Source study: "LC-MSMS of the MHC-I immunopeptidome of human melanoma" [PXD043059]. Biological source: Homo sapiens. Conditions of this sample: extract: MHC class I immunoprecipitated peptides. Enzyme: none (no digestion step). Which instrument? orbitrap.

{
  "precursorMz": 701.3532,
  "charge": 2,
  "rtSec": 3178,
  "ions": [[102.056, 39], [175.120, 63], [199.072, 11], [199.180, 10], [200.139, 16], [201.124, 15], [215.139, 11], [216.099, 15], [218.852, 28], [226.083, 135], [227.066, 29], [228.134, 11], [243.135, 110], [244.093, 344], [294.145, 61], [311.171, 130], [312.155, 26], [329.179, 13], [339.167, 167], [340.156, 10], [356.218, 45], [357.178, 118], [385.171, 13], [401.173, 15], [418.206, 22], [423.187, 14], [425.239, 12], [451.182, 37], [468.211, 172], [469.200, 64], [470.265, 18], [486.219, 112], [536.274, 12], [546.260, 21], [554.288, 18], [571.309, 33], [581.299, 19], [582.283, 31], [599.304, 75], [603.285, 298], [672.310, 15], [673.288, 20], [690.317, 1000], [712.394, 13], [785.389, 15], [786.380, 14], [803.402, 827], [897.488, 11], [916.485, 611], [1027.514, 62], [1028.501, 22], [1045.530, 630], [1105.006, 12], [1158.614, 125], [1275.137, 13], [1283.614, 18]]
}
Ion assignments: y1 +R 175.12, y3 +NE 418.21, y4 +Q 546.26, y5 +G 603.29, y6 +S 690.32, y7 +I 803.40, y8 +L 916.49, y9 +E 1045.53, y10 +I 1158.61, b2 +EN 244.09, b3 +I 357.18, b4 +E 486.22, b5 +L 599.30, b6 +I 712.39, y6-H2O 672.31, y6-NH3 673.29, y7-H2O 785.39, y7-NH3 786.38, y9-H2O 1027.51, y9-NH3 1028.50, b2-H2O 226.08, b2-NH3 227.07, b3-H2O 339.17, b4-H2O 468.21, b5-H2O 581.30, b5-NH3 582.28, a1 102.06, a2 216.10, a3 329.18, a5 571.31, internal NI-CO 200.14, internal IS 201.12, internal IE-CO 215.14, internal NI 228.13, internal IE 243.14, internal IEL 356.22, internal NIEL 470.27
Best match: ENIELISGQNER (confidence 0.99)
PTMs: none; Matched intensity: 91%; Backbone bonds with an ion: 9 of 11; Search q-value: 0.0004; Observed mass: 1400.692 Da; Order not fixed by the main ion series: E1-N2, N10-E11